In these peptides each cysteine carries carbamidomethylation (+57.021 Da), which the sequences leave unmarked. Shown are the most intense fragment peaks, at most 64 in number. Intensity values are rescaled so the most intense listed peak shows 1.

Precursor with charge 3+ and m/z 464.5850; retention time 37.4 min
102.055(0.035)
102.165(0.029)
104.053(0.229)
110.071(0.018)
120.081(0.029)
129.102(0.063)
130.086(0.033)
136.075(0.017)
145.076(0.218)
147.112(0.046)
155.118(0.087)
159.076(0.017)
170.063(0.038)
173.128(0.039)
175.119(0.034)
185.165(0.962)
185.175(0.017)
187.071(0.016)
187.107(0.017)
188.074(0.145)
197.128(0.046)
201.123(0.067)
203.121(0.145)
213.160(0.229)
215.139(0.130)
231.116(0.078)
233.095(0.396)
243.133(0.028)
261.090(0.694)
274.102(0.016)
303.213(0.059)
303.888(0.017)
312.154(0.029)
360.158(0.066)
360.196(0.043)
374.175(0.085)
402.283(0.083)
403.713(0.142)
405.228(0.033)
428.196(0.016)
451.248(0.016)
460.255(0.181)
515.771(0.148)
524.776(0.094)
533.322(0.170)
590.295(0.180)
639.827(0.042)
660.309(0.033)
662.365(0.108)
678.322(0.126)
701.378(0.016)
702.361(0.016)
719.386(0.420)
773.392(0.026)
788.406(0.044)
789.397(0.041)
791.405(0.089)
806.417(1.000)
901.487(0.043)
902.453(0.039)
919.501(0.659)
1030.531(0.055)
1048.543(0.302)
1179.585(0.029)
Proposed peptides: {"LVMELSGEMVRK": 0.99}
Mods: none | Monoisotopic mass: 1390.7312 Da | Error: +1.4 ppm | Matched intensity: 87% | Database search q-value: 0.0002 | Species: Homo sapiens | Residues the ladder does not order: none
Identified fragments:
ion	m/z
Imm-E	102.06
Imm-M	104.05
y(1)-H2O	129.10
y(1)-NH3	130.09
y(1)	147.11
int GE-CO	159.08
int LS-CO	173.13
a(2)	185.17
int GE	187.07
int LS	201.12
int VM-CO	203.12
b(2)	213.16
int EL-CO	215.14
int VM	231.12
int ME-CO	233.10
int EL	243.13
int ME	261.09
int SGE	274.10
y(2)	303.21
int VME	360.16
y(6)++	360.20
int MEL	374.18
y(3)	402.28
y(7)++	403.71
y(8)-H2O++	451.25
y(8)++	460.26
y(9)-H2O++	515.77
y(9)++	524.78
y(4)	533.32
y(10)++	590.30
y(11)++	639.83
y(5)	662.37
y(6)-H2O	701.38
y(6)-NH3	702.36
y(6)	719.39
y(7)-H2O	788.41
y(7)-NH3	789.40
y(7)	806.42
y(8)-H2O	901.49
y(8)	919.50
y(9)-H2O	1030.53
y(9)	1048.54
y(10)	1179.59

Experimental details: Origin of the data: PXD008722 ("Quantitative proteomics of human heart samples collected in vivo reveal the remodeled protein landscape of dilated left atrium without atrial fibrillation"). Species sampled: Homo sapiens. Experimental condition: material: right atrium biopsy; clinical group: mitral valve regurgitation; fraction: 1. The peptides result from digestion with trypsin. Spectra were acquired by HCD fragmentation; the instrument was Q Exactive.